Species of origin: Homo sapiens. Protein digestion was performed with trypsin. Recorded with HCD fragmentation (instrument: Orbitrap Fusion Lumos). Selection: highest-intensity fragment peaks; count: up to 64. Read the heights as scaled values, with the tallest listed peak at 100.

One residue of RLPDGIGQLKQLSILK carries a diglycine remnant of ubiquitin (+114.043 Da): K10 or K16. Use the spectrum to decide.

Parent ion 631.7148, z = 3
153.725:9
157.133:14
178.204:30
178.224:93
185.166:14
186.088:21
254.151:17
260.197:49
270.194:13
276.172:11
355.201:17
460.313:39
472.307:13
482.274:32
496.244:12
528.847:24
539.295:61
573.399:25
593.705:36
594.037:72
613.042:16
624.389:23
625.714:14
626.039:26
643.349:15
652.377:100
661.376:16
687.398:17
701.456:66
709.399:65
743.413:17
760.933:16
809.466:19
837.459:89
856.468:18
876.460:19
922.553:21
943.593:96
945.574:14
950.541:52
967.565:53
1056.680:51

With the modification at K10, the peptide reads RLPDGIGQLK[GG]QLSILK. y(2) at 260.197, y(4) at 460.313 and y(6) at 701.456 will fit K10 but will not fit K16.

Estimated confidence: 0.99
Peak assignments: 186.088: internal-GQ | 260.197: y(2) | 270.194: b(2) | 355.201: b(7)++ | 460.313: y(4) | 472.307: y(7)++ | 482.274: b(4) | 528.847: y(8)++ | 539.295: b(5) | 573.399: y(5) | 625.714: p-H2O+++ | 626.039: p-NH3+++ | 652.377: b(6) | 701.456: y(6) | 709.399: b(7) | 760.933: b(13)++ | 809.466: a(8) | 837.459: b(8) | 922.553: a(9) | 943.593: y(7) | 950.541: b(9) | 1056.680: y(8)